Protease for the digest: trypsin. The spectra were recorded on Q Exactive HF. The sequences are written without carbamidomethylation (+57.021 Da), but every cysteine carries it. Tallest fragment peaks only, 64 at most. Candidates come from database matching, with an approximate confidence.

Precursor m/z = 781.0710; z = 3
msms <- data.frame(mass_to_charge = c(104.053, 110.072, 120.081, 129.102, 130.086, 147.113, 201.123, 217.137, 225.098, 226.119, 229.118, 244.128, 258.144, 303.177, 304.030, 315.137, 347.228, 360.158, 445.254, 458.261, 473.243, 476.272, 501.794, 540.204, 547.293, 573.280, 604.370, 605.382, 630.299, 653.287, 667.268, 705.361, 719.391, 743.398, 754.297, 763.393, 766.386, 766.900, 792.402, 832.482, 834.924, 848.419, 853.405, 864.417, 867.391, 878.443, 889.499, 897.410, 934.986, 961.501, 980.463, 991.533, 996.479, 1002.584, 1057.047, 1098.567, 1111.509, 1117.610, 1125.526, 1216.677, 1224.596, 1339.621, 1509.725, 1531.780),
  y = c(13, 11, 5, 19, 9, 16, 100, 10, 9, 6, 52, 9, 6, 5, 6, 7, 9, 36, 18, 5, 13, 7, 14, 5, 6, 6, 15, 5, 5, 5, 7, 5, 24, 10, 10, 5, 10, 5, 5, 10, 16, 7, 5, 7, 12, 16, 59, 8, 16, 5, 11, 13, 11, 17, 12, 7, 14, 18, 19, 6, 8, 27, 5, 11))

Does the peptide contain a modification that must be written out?
No, there is none to report.

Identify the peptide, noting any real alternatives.
DIMLLSHGEEVDIGIDKESLK
Confidence in the match: 99%

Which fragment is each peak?
201.123 [a(2)], 889.499 [y(8)], 229.118 [b(2)], 360.158 [b(3)], 1339.621 [b(12)], 719.391 [y(6)], 129.102 [y(1)-18], 1125.526 [b(10)], 445.254 [y(8)^2], 1117.610 [y(10)], 1002.584 [y(9)], 834.924 [y(15)^2], 878.443 [y(16)^2], 934.986 [y(17)^2], 147.113 [y(1)], 604.370 [y(5)], 501.794 [y(9)^2], 473.243 [b(4)], 104.053 [immonium M], 991.533 [y(18)^2], 1057.047 [y(19)^2], 110.072 [immonium H], 996.479 [b(9)], 1531.780 [y(14)], 832.482 [y(7)], 130.086 [y(1)-17], 347.228 [y(3)], 225.098 [internal-SH], 1224.596 [b(11)], 476.272 [y(4)], 1216.677 [y(11)], 258.144 [internal-KE], 1509.725 [b(14)], 792.402 [b(7)-18], 458.261 [y(4)-18]
Likely interfering peptide: KDFGVGTDTGNAMVSDNVDVHIELEAMQK (4+, m/z 780.87): 244.128 [b(2)], 705.361 [b(7)], 848.419 [y(7)], 961.501 [y(8)], 1098.567 [y(9)]